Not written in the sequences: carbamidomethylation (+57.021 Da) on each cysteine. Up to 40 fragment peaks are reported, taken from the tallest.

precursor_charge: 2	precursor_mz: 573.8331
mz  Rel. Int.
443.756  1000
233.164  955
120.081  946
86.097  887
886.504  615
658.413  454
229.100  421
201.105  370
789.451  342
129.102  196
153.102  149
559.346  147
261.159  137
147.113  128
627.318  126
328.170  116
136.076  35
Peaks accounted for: 443.756 [y8 2+]; 233.164 [a2]; 120.081 [F immonium]; 86.097 [L/I immonium]; 886.504 [y8]; 658.413 [y6]; 229.100 [internal PM]; 201.105 [internal PM-CO]; 789.451 [y7]; 129.102 [y1-H2O]; 559.346 [y5]; 261.159 [b2]; 147.113 [y1]; 627.318 [internal PMVVEA]; 328.170 [internal PMV]
Matches: {"FLPMVVEALK": "99%"}
Modified residues: none | Chemical formula: C55H91N11O13S | Bonds covered: 5 of 9 | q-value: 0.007 | Organism: Pseudomonas putida

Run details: The sample under study is from Pseudomonas putida KT2440. Conditions of this sample: strain: PaW85 (KT2440 isogenic); material: whole cells; genotype: wild type; medium: M9 glucose + casamino acids; time: mid-log phase. Protease: trypsin. Data were collected on LTQ Orbitrap XL.